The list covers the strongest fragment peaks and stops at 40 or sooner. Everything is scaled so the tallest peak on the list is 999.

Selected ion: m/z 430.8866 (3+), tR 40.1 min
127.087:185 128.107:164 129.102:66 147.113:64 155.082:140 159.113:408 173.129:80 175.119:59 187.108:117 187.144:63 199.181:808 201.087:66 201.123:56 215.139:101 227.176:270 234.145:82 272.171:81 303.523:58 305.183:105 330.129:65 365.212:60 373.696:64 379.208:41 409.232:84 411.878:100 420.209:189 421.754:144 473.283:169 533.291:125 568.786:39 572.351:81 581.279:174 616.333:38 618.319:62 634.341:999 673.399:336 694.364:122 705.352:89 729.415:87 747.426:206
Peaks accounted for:
127.087: a2
155.082: b2
175.119: y1
272.171: y2
409.232: y3
411.878: y11³⁺
568.786: y10²⁺
581.279: y5
694.364: y6
Candidate: GPAEEILGDHPR
ID confidence: strong
Alternatives: none
Matched intensity: 16% | Bonds covered: 7 of 11 | Observed mass: 1289.638 Da | Order taken from the database: A3-I6, G8-D9

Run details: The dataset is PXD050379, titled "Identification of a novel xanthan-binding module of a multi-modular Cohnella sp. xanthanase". The sample was obtained from Cohnella sp. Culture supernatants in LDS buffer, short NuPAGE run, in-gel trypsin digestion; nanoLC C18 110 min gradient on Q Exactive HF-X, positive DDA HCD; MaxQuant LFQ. Experimental condition: strain: 56 VKM B-36720; genome: JAZDQE000000000; material: culture supernatant (secretome); extract: in-gel tryptic digest. Digestion protease: trypsin. Fragmentation | HCD.